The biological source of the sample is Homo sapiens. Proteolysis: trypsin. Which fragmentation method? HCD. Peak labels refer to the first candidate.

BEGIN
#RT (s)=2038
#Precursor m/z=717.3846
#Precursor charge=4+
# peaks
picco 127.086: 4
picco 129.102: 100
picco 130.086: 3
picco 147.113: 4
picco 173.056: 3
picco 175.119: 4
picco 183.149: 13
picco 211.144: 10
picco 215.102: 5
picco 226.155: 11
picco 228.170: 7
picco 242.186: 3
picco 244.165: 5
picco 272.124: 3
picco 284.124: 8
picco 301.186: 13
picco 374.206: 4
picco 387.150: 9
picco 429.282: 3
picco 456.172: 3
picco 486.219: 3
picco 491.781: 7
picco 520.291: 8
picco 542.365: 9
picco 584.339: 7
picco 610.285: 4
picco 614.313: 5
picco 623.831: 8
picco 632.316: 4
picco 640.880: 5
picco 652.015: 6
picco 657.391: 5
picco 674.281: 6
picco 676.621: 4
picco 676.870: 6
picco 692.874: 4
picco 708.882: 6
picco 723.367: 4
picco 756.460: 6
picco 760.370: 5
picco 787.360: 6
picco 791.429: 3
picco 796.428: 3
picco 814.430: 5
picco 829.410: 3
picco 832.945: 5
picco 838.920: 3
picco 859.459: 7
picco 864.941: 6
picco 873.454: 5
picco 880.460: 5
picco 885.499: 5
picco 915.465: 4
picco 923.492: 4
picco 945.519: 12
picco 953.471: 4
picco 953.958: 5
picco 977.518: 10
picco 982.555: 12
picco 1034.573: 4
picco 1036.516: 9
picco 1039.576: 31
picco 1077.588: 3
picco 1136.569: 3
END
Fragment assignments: 129.102 (y1-18) | 1039.576 (y10) | 301.186 (y3) | 945.519 (y18-64^2) | 982.555 (y9) | 226.155 (y2-18) | 211.144 (b2-17) | 977.518 (y18^2) | 542.365 (y5) | 387.150 (internal GDVD) | 284.124 (internal GPE) | 520.291 (y10^2) | 584.339 (y11^2) | 491.781 (y9^2) | 228.170 (b2) | 864.941 (y16^2) | 652.015 (y18^3) | 674.281 (internal PKM(ox)EGD) | 756.460 (y7) | 832.945 (y16-64^2) | 885.499 (y8) | 657.391 (y6) | 640.880 (y12^2) | 614.313 (b6) | 880.460 (y25^3) | 244.165 (y2) | 147.113 (y1) | 791.429 (y15^2) | 429.282 (y4) | 272.124 (internal GDV) | 130.086 (y1-17)
Likeliest peptide: VKGDVDVSLPKM(ox)EGDLKGPEVDIKGPK, high, 99%
Modifications: oxidation on M12
Formula: C125H212N32O42S
Theoretical neutral mass: 2865.5158 Da
Precursor error: -2.3 ppm
Share of listed intensity explained: 68%
Backbone bonds with an ion: 17 of 26
Source protein: Neuroblast differentiation-associated protein AHNAK (AHNAK, Q09666)
Precursor neutral mass: 2865.509 Da
Residues whose order the peaks leave open: V1-K2, G3-D6, V7-L9, P10-K11, E13-D15